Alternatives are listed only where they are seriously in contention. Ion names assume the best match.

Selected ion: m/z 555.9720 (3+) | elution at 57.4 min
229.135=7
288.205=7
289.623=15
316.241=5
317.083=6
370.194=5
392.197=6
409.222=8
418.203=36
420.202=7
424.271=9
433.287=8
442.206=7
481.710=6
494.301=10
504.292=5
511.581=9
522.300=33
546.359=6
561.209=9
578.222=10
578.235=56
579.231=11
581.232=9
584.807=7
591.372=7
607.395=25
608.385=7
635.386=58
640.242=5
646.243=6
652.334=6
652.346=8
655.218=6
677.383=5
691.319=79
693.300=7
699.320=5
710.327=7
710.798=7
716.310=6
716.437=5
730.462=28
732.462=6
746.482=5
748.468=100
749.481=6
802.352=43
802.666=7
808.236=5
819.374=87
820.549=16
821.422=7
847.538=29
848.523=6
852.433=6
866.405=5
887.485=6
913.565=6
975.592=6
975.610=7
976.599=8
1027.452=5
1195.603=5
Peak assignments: 418.203 y(4); 578.235 y(5); 289.623 y(5) 2+; 691.319 y(6); 819.374 y(7); 409.222 b(4); 522.300 b(5); 635.386 b(6); 748.468 b(7); 847.538 b(8); 424.271 b(8) 2+; 975.592 b(9); 561.209 y(5)-NH3; 802.352 y(7)-NH3; 504.292 b(5)-H2O; 730.462 b(7)-H2O; 607.395 a(6)
Candidate sequences:
* LHTGLLLVQLC[Carbamidomethyl]GGER [0.99]
PTMs: carbamidomethylation on C11
Calculated monoisotopic mass: 1664.9032 Da
Share of listed intensity explained: 66%
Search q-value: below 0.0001
Source protein: Dual E2 ubiquitin-conjugating enzyme/E3 ubiquitin-protein ligase BIRC6 (BIRC6, Q9NR09)
Observed mass: 1664.894 Da
Stretches of unproven order: L1-G4, G12-R15

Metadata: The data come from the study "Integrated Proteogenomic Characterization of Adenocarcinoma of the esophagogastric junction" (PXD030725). Organism(s): Homo sapiens. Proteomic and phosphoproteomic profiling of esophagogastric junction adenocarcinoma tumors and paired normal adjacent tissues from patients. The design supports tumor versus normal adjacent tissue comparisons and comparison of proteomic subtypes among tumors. Experimental condition: material: esophagogastric junction tissue. The proteins underwent trypsin digestion. Instrument for these spectra: autoflex.